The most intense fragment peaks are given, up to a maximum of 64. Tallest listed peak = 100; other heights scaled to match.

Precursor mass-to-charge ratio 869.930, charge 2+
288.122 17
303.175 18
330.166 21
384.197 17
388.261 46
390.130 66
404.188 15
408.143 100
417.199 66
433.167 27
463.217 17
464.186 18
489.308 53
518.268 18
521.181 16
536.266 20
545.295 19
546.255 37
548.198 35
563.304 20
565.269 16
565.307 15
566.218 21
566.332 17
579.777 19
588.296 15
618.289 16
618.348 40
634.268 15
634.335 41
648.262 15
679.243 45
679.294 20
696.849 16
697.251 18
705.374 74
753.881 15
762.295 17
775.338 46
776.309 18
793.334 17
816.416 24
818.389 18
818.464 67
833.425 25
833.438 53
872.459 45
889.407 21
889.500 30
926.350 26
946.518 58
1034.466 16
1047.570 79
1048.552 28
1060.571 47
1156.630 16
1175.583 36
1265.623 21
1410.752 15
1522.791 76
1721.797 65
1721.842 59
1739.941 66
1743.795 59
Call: SEISFDNIQSETGLAK (99%)
Modified residues: none
Theoretical neutral mass: 1737.8421 Da
Cleavages seen: 11 of 15
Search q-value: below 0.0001
Observed mass: 1737.845 Da
Identified fragments: int(ETG) = 288.12; b3 = 330.17; y4 = 388.26; b4 = 417.20; int(ISFD) = 463.22; y5 = 489.31; b5-H2O = 546.26; y11-NH3^2+ = 579.78; y11^2+ = 588.30; y6 = 618.35; b6 = 679.29; y13-NH3^2+ = 696.85; y7 = 705.37; b7-H2O = 775.34; b7-NH3 = 776.31; b7 = 793.33; y8-NH3 = 816.42; y8 = 833.44; b8-NH3 = 889.41; y9 = 946.52; b9 = 1034.47; y10 = 1060.57; y11 = 1175.58; y14 = 1522.79

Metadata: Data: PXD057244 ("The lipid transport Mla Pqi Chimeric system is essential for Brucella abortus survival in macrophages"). Taxonomy: Brucella abortus. The sample: material: cell lysate; extract: Strep-tag affinity pull-down of MpcA (MagStrep XT beads). Proteolysis: trypsin. Data acquired on timsTOF Pro.